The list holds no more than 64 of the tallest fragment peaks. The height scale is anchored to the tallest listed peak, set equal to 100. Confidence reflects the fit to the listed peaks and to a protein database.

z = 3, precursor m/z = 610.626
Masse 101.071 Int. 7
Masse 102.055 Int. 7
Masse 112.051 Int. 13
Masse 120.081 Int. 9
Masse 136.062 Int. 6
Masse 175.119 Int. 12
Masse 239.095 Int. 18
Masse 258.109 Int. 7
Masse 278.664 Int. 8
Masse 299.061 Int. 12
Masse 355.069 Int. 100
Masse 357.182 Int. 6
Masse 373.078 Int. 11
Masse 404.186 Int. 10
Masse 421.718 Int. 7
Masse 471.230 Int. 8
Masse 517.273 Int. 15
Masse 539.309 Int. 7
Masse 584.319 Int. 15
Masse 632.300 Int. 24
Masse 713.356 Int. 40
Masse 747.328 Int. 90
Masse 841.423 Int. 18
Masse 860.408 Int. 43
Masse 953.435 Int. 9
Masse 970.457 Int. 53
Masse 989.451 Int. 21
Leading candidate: ARNELEQELDDLNDR [99%]
Formula: C73H120N24O31
Calculated mass: 1828.8551 Da
Intensity explained: 67%
Cleavages seen: 10 of 14
Precursor neutral mass: 1828.856 Da
Annotated peaks: y6+ = 747.33; b8+ = 970.46; y7+ = 860.41; b6+ = 713.36; y5+ = 632.30; y8+ = 989.45; b7+ = 841.42; b5+ = 584.32; y4+ = 517.27; y1+ = 175.12; y3+ = 404.19; b8-NH3+ = 953.44; b4+ = 471.23; internal EQ = 258.11; imm Q = 101.07; imm E = 102.06; b6++ = 357.18

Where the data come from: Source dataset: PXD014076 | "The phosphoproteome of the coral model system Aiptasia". The origin of the sample is Exaiptasia diaphana. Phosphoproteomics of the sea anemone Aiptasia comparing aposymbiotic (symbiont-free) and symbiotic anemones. Sample details: material: whole anemones; extract: TiO2 phosphopeptide enrichment after high pH fractionation. The protease here was trypsin. Fragment peaks have been charge-reduced to 1+ wherever their charge could be determined.